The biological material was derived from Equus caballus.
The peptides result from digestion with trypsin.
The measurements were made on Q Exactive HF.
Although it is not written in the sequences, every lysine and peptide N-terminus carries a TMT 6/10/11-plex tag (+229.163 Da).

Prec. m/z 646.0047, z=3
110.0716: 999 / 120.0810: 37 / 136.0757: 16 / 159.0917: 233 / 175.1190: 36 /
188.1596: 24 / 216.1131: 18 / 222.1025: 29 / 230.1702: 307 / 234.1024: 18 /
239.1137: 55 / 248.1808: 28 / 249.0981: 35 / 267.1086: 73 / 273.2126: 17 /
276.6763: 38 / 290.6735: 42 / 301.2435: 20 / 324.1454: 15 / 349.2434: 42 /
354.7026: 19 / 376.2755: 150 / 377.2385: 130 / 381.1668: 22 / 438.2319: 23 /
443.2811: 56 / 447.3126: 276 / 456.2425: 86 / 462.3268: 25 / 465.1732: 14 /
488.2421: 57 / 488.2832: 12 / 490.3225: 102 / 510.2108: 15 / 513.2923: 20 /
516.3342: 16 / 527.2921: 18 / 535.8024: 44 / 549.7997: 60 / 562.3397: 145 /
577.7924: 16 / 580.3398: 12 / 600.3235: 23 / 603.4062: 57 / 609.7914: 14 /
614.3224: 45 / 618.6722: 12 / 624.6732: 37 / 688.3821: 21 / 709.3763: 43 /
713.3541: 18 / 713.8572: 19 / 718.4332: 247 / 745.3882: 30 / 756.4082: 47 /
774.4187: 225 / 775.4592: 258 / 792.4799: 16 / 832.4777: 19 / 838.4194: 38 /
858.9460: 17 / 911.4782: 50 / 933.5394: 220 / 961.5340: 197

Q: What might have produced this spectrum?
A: FILDGWHEM[Oxidation]DAK (confidence 99%)

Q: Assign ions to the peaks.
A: 110.0716 (immonium H); 120.0810 (immonium F); 159.0917 (immonium W); 230.1702 (intact tag); 239.1137 (HE-28 internal); 249.0981 (HE-18 internal); 267.1086 (HE internal); 324.1454 (WH internal); 349.2434 (a1); 376.2755 (y1); 377.2385 (b1); 381.1668 (GWH internal); 447.3126 (y2); 456.2425 (y6-64^2+); 462.3268 (a2); 488.2421 (y6^2+); 490.3225 (b2); 510.2108 (GWHE internal); 549.7997 (b7^2+); 562.3397 (y3); 577.7924 (y8-64^2+); 603.4062 (b3); 609.7914 (y8^2+); 614.3224 (b8^2+); 624.6732 (prec-64^3+); 709.3763 (y4); 718.4332 (b4); 774.4187 (y5-64); 775.4592 (b5); 838.4194 (y5); 911.4782 (y6-64); 933.5394 (a6); 961.5340 (b6)

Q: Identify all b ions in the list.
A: b1, b2, b3, b4, b5, b6, b7 and b8.

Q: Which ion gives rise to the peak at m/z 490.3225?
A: The ion b2 accounts for m/z 490.3225: the first 2 residues (FI), charge 1+.

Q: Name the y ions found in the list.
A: y1, y2, y3, y4, y5, y6 and y8.

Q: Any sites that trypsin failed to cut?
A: There are none.